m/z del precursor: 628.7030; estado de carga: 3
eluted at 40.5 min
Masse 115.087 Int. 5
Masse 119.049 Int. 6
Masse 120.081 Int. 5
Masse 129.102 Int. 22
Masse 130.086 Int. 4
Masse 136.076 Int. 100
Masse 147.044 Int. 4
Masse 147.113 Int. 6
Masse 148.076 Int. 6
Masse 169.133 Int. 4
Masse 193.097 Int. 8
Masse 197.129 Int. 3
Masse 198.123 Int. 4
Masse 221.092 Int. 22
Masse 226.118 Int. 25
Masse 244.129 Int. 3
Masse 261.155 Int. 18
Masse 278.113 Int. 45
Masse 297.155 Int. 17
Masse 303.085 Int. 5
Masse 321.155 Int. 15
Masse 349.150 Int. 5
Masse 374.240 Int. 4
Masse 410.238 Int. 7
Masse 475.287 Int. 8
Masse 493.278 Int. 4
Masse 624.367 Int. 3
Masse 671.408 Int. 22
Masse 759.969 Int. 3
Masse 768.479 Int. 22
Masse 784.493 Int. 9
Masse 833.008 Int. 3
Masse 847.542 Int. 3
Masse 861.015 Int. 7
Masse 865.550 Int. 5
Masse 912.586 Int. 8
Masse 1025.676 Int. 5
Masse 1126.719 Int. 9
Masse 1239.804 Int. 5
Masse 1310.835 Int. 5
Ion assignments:
- 147.11: y1 +K
- 261.16: y2 +N
- 374.24: y3 +I
- 475.29: y4 +T
- 671.41: y6 +PV
- 784.49: y7 +L
- 912.59: y8 +K
- 1025.68: y9 +L
- 1126.72: y10 +T
- 1239.80: y11 +L
- 1310.84: y12 +A
- 768.48: y14²⁺ +PQ
- 861.02: y17²⁺ +GGA
- 221.09: b2 +YG
- 278.11: b3 +G
- 349.15: b4 +A
- 129.10: y1-H2O
- 130.09: y1-NH3
- 244.13: y2-NH3
- 759.97: y14-NH3²⁺
- 193.10: a2
- 321.16: a4
- 169.13: int PV-CO
- 197.13: int PV
- 198.12: int PQ-CO
- 226.12: int PQ
- 297.16: int APQ
- 410.24: int PQAL
- 624.37: int PQALTL
- 136.08: imm(Y)
Peptide call: YGGAPQALTLKLPVTINK, very strong
Modifications: none
Calculated monoisotopic mass: 1883.0880 Da
Error: -0.5 ppm
Matched intensity: 90%
Organism: Homo sapiens
Measured neutral mass: 1883.087 Da
Stretches of unproven order: P5-Q6, P13-V14

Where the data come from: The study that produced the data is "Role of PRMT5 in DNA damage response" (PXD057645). The analysed material came from Homo sapiens. Sample details: treatment: untreated. Proteolytic enzyme: trypsin. Spectra were recorded on Orbitrap Exploris 240 using HCD fragmentation.